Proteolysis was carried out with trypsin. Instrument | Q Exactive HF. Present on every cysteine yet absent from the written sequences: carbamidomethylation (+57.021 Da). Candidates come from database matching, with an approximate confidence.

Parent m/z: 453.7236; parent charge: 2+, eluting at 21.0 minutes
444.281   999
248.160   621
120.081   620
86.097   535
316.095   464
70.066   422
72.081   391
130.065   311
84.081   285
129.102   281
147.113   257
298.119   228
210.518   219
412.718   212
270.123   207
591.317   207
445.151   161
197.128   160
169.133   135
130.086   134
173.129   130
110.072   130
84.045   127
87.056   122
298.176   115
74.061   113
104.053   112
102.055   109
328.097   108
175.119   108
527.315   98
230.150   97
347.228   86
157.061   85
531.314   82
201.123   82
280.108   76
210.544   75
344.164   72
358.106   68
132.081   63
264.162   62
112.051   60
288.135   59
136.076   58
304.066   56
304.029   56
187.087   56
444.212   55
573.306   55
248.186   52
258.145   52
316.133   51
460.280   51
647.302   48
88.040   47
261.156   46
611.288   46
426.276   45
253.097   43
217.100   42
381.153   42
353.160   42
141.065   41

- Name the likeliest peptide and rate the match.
  1. EWM(ox)PVTK | 99%

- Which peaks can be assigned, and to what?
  {"147.113": "y1", "248.160": "y2", "347.228": "y3", "444.281": "y4", "591.317": "y5", "316.133": "b2", "129.102": "y1-H2O", "130.086": "y1-NH3", "230.150": "y2-H2O", "527.315": "y5-CH4SO", "573.306": "y5-H2O", "298.119": "b2-H2O", "445.151": "b3-H2O", "102.055": "a1", "288.135": "a2", "169.133": "PV-CO internal", "173.129": "VT-CO internal", "197.128": "PV internal", "201.123": "VT internal", "298.176": "PVT internal", "344.164": "M(ox)PV internal", "70.066": "immonium P", "72.081": "immonium V", "74.061": "immonium T", "84.045": "immonium E-H2O", "84.081": "immonium K-NH3", "104.053": "immonium M"}

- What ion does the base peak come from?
  The ion observed at m/z 444.281 is y4. It represents the last 4 residues (PVTK), charge 1+.

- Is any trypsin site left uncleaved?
  Missed sites: 0.